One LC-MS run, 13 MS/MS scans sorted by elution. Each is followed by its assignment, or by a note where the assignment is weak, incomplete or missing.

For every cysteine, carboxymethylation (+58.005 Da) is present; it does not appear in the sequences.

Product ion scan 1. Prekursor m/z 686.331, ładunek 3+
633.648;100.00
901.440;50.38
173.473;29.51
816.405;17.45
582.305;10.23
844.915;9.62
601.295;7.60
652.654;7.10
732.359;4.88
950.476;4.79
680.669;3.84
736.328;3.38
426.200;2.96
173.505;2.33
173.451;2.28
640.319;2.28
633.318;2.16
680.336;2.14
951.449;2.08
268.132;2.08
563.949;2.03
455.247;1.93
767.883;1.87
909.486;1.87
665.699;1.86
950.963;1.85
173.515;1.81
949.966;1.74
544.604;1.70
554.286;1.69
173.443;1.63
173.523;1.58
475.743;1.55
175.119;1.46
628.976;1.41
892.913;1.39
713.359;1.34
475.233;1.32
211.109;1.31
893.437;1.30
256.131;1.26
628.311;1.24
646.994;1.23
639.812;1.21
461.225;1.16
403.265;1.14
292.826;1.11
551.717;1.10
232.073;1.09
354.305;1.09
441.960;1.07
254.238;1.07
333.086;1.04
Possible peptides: not identified

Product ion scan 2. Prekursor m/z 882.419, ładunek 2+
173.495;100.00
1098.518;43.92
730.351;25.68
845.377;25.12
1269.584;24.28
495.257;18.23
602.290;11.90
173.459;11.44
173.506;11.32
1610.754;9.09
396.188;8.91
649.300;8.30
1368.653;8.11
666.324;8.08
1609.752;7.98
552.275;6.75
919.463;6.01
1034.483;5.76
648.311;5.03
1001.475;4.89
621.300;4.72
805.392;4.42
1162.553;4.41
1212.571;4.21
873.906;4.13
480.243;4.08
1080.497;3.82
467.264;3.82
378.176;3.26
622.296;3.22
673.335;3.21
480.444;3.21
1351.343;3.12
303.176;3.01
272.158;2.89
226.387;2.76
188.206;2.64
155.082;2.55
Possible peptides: {"ALSRQDTFDADTPGNR": 0.60, "another sequence or form": 0.40}
Peak assignments:
| m/z | ion |
|---|---|
| 730.35 | y7+ |
| 845.38 | y8+ |
| 272.16 | b3+ |
| 919.46 | b8+ |
| 1034.48 | b9+ |
| 873.91 | precursor-NH3++ |

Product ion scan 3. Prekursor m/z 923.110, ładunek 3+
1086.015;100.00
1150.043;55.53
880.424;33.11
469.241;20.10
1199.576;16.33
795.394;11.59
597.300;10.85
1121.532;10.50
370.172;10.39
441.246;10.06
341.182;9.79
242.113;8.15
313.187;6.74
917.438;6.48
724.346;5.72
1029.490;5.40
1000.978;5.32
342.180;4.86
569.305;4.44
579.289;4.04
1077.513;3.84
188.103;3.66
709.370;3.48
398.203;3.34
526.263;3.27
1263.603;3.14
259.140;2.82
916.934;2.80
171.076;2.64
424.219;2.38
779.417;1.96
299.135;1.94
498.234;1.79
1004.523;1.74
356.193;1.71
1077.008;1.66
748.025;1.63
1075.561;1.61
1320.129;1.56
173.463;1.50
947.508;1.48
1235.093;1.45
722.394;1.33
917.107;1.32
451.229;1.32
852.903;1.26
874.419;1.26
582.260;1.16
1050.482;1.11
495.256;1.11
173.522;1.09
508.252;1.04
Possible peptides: none found

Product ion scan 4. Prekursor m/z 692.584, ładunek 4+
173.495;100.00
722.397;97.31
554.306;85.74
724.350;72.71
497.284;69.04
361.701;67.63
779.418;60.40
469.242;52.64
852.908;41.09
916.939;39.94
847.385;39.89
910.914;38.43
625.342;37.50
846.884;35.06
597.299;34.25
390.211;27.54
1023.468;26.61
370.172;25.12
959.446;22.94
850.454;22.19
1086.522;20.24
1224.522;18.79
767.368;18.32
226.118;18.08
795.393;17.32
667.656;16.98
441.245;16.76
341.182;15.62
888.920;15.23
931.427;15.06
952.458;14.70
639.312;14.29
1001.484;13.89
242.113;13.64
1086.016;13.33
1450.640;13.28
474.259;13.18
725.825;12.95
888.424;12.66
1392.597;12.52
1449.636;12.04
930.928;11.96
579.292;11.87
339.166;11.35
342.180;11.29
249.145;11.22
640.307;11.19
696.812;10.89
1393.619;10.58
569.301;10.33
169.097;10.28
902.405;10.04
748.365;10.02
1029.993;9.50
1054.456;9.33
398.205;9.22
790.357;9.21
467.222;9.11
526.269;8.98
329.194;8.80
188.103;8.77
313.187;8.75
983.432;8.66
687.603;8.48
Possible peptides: no confident match

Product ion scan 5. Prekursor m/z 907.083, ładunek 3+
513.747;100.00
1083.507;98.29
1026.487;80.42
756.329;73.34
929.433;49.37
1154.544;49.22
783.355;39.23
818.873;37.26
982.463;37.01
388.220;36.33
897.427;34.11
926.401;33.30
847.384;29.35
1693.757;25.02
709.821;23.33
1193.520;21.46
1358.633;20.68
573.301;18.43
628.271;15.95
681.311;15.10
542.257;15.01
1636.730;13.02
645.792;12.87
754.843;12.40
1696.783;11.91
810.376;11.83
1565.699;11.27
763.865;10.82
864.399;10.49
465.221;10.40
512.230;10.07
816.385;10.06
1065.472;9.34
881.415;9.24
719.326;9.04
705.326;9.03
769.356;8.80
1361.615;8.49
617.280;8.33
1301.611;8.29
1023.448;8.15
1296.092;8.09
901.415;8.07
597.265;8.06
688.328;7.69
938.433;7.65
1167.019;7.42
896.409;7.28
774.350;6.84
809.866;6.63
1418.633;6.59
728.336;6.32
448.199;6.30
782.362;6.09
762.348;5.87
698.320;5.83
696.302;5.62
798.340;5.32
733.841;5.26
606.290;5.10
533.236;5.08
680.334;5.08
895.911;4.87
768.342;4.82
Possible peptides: unidentified

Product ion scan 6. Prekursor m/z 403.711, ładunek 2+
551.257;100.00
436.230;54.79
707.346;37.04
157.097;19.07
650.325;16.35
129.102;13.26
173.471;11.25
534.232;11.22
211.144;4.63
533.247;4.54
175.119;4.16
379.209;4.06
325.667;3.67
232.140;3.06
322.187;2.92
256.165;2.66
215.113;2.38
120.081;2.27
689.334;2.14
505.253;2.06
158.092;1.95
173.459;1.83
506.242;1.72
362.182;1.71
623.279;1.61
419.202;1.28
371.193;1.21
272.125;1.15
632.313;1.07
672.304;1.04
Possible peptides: no peptide assigned

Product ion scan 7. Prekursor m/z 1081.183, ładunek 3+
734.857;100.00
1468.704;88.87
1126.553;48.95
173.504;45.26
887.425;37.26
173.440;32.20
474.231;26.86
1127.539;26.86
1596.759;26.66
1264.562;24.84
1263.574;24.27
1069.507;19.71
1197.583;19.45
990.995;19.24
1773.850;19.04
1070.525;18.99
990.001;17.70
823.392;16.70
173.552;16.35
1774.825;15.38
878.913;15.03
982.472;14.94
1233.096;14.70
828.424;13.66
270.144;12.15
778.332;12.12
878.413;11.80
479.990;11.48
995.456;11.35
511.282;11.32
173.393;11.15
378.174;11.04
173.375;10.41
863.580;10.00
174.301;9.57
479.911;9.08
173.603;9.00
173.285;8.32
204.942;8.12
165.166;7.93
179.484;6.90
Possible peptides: no confident match

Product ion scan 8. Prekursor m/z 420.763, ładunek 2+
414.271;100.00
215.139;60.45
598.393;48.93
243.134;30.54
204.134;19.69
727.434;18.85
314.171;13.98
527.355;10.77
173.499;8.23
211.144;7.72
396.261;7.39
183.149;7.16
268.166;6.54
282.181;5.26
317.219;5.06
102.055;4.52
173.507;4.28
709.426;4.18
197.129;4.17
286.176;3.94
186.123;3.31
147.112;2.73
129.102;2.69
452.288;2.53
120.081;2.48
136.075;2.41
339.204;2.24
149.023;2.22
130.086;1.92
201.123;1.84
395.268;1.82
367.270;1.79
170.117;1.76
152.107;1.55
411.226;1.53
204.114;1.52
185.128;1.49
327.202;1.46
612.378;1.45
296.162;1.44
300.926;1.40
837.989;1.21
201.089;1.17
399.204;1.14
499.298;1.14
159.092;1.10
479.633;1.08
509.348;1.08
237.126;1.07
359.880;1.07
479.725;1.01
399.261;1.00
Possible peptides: not identified

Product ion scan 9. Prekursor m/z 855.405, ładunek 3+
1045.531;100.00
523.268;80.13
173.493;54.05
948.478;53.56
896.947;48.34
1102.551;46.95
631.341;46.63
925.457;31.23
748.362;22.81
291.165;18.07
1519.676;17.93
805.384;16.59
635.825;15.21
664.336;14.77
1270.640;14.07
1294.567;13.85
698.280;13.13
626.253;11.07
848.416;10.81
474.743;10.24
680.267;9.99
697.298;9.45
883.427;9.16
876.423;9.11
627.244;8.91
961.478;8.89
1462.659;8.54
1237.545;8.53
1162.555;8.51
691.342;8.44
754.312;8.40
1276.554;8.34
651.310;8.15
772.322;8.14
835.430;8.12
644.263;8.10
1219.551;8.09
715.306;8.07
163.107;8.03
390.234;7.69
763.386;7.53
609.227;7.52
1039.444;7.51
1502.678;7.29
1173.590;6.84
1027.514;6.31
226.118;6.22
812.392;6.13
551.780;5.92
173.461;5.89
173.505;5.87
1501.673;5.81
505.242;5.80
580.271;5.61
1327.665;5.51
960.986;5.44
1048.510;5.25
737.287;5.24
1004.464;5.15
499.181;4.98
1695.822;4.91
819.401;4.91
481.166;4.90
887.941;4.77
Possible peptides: no reliable match

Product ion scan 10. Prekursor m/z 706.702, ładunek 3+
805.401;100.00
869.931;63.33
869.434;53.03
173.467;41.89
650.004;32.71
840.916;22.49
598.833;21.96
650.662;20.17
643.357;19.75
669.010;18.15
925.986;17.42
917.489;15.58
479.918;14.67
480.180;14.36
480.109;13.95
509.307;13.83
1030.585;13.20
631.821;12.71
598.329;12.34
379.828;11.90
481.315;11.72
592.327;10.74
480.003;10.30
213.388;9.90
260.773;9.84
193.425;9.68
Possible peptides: not identified

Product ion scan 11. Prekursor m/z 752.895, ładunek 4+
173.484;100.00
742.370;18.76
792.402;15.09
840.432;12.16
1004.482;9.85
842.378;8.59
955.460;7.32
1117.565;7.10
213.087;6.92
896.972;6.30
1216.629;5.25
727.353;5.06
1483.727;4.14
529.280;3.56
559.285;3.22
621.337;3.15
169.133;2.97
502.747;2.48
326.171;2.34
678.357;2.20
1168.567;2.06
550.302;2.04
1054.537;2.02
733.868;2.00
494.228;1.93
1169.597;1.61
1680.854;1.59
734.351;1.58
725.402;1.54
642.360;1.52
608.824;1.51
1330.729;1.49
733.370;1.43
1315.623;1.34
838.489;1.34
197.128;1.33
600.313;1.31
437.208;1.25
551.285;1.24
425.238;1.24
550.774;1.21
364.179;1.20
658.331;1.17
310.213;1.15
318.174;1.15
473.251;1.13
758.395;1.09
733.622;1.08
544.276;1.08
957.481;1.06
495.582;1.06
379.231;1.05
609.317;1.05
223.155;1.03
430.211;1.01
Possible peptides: not identified

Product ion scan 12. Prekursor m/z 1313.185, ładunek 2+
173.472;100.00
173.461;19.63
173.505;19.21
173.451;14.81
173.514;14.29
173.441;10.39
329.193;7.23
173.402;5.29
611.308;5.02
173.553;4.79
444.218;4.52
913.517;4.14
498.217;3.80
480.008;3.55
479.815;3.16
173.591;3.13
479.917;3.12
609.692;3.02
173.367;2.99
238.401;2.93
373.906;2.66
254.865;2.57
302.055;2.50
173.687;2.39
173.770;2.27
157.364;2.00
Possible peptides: unidentified

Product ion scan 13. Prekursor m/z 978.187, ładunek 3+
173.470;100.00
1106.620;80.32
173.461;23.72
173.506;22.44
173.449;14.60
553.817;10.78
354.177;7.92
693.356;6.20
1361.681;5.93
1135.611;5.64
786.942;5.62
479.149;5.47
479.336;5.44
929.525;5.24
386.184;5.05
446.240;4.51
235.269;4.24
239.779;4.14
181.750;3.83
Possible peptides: none found

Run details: The sample under study is from Sus scrofa. Vocal fold dECM made by NaCl lysis, nuclease and isopropanol washes, then cryomilling. Lysates run as a single stacking gel band, reduced with DTT, alkylated with iodoacetic acid, trypsin digested. Nano-LC C18 3 h gradient, Orbitrap Fusion, HCD top speed. Sample conditions: material: vocal fold; treatment: native (not decellularized). Proteins were proteolysed with trypsin. The spectra were recorded on Orbitrap Fusion.